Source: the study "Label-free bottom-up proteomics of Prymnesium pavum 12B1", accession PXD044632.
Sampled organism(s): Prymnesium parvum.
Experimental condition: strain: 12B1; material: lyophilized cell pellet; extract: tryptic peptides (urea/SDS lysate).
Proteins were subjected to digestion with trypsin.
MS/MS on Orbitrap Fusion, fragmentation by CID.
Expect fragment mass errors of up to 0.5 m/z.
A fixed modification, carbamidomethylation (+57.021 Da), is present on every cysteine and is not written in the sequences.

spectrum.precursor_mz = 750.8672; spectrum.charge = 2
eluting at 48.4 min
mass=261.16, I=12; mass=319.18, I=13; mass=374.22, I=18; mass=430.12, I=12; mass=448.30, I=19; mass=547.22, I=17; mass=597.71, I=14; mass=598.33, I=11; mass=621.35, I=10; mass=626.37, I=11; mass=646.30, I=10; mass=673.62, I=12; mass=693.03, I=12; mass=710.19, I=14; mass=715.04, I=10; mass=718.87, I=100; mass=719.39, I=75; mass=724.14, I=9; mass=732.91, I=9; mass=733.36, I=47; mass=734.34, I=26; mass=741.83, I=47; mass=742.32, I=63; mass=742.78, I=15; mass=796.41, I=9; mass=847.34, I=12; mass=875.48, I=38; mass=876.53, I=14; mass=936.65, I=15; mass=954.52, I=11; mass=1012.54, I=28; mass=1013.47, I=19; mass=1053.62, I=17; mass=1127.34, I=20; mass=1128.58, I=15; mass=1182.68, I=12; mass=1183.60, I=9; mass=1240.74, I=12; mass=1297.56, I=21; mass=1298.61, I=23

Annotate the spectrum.
b2 (261.16), y3 (319.18), b3 (374.22), y4-H2O (430.12), y4 (448.30), y5 (547.22), a5 (598.33), b5 (626.37), y6 (646.30), parent-H2O 2+ (741.83), y9 (875.48), y9 M+1 (876.53), b9 (954.52), y10 (1012.54), y10 M+1 (1013.47), b10 (1053.62), y11 (1127.34), b11 (1182.68), b11 M+1 (1183.60), y12 (1240.74), b12 (1297.56)

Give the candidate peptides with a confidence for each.
#1 M[Oxidation]LLDHGATVVEDGK (0.99)

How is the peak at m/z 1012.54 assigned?
m/z 1012.54: y10, the last 10 residues (HGATVVEDGK), charge 1+.

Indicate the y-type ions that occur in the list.
y3, y4, y5, y6, y9, y10, y11 and y12.